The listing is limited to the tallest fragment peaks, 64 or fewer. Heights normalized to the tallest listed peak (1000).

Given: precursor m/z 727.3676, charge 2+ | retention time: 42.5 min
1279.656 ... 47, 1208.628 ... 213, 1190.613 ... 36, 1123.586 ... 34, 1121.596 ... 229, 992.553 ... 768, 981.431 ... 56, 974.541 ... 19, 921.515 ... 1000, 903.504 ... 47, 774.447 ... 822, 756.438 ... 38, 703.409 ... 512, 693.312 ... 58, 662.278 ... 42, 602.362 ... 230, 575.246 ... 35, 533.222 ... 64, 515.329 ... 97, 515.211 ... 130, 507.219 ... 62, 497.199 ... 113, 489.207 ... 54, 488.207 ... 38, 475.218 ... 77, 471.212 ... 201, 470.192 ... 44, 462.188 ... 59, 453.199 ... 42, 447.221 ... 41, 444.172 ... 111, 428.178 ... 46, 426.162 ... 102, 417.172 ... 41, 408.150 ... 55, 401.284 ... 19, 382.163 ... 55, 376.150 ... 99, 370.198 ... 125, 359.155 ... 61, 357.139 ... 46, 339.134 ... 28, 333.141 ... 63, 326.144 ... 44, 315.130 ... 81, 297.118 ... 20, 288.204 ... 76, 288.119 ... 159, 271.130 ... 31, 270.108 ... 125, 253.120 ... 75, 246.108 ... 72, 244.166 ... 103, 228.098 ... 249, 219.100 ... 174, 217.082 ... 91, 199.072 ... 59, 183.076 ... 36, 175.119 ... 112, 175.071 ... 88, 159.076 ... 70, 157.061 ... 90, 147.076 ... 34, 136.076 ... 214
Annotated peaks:
  147.076 a2
  157.061 b2-H2O
  159.076 int. SA
  175.071 b2
  175.119 y1
  199.072 int. SE-H2O
  217.082 int. SE
  228.098 b3-H2O
  246.108 b3
  270.108 int. ASE-H2O
  288.119 int. ASE
  288.204 y2
  315.130 b4-H2O
  333.141 b4
  359.155 int. ASEA
  401.284 y3
  444.172 b5-H2O
  462.188 b5
  515.211 b6-H2O
  515.329 y4
  533.222 b6
  602.362 y5
  662.278 b7-H2O
  703.409 y6
  756.438 y7-H2O
  774.447 y7
  903.504 y8-H2O
  921.515 y8
  974.541 y9-H2O
  992.553 y9
  1121.596 y10
  1190.613 y11-H2O
  1208.628 y11
  1279.656 y12
Suggested sequence: SSASEAFATSNILR
ID confidence: confident, 99%
Lower-ranked matches: -
Calculated mass: 1452.7209 Da
Precursor error: -0.2 ppm
Intensity explained: 73%
Cleavages seen: 12 of 13
Protein match: Ventral anterior homeobox 2 (VAX2, Q9UIW0)
Order not shown by the fragments: none

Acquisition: Biological source: Homo sapiens. Fragmentation = HCD.